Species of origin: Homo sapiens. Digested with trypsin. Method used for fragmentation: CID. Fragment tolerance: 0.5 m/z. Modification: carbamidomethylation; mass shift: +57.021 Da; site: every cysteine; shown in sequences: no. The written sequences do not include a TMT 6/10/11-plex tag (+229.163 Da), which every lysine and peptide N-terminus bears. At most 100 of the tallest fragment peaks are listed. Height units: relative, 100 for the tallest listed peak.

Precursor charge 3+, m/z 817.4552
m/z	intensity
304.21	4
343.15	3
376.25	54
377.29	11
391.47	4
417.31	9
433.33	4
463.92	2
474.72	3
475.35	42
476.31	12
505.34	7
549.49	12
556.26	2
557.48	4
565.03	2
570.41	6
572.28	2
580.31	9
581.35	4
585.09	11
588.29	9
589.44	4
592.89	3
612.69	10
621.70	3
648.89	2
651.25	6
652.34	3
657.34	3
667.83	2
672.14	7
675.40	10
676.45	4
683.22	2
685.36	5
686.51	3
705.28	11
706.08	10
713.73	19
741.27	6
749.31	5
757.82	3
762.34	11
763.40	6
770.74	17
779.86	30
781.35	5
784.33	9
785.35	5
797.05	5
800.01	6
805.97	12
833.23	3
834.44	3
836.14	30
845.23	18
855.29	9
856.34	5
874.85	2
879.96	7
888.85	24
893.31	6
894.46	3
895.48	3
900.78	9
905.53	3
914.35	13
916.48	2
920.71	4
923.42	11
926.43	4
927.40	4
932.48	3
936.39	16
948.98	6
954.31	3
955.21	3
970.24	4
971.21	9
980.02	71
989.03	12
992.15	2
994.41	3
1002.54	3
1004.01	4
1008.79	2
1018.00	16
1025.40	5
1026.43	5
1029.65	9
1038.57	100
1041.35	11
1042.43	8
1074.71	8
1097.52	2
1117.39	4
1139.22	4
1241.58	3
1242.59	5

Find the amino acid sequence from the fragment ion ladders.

Converting the precursor at m/z 817.4552 (3+) to neutral mass gives 2449.344 Da.

The y ions, taken from the C-terminus, build up from water plus a proton (19.018):
y1 376.25: +357.23 = K(+229.16)
y2 475.35: +99.10 = V
y3 588.29: +112.94 = L/I
y4 675.40: +87.11 = S
y5 762.34: +86.94 = S
y6 893.31: +130.97 = M
y7 994.41: +101.10 = T
MH+ - last y ion: 1455.94 = residues left unassigned

Reading the b ions from the N-terminus, with a proton (1.007) as the start:
b(n) 572.28: +571.27 = a gap that could be R + W, after taking off the terminal +229.16
b(n) 685.36: +113.08 = L/I
b(n) 784.33: +98.97 = V
b(n) 855.29: +70.96 = A
b(n) 926.43: +71.14 = A
b(n) 1041.35: +114.92 = D
b(n) 1241.58: +200.23 = a gap that could be A + E, or L/I + S, or T + V

Joining the ladders at b 1241.58 and y 994.41: 215.37 = a gap that could be N + T, or Q + S

Partial sequence: <gap 571.27>LVAAD<gap 200.23><gap 215.37>TMSSLVK. I and L are not distinguished.

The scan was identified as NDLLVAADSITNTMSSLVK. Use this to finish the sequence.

(+229.16)-NDL accounts for the 571.27 gap (calc. 571.317).
SI accounts for the 200.23 gap (calc. 200.116).
TN accounts for the 215.37 gap (calc. 215.091).
Its calculated mass is 2449.350 Da, and the precursor gives 2449.344.

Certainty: 0.99
Identified fragments: 376.25 -> y1, 475.35 -> y2, 779.86 -> b13++, 836.14 -> b14-H2O++, 888.85 -> b15++, 845.23 -> b14++, 476.31 -> y2 isotope, 377.29 -> y1 isotope, 762.34 -> y5, 705.28 -> y11++, 1041.35 -> b8, 675.40 -> y4, 784.33 -> b5, 588.29 -> y3, 855.29 -> b6, 1042.43 -> b8 isotope, 763.40 -> y5 isotope, 893.31 -> y6, 856.34 -> b6 isotope, 785.35 -> b5 isotope, 685.36 -> b4, 926.43 -> b7, 676.45 -> y4 isotope, 589.44 -> y3 isotope, 1241.58 -> b10, 894.46 -> y6 isotope, 994.41 -> y7, 572.28 -> b3